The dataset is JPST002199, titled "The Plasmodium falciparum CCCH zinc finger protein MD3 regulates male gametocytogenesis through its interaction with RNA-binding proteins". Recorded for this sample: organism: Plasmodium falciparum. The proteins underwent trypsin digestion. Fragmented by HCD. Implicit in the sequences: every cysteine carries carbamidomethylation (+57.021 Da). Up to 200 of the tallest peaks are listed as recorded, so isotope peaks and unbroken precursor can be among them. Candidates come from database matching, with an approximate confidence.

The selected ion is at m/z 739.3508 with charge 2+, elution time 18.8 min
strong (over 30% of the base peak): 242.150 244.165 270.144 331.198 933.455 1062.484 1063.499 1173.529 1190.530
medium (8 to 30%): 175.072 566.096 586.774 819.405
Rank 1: SSIQENNTCISPK, probability 0.99
Modifications: only the fixed ones
Mass error: -0.5 ppm
Explained intensity: 91%
Annotated peaks:
- 175.072: b2
- 242.150: int IQ
- 244.165: y2
- 270.144: b3-18
- 331.198: y3
- 586.774: y10-18^2+
- 819.405: y7
- 933.455: y8
- 1062.484: y9
- 1173.529: y10-17
- 1190.530: y10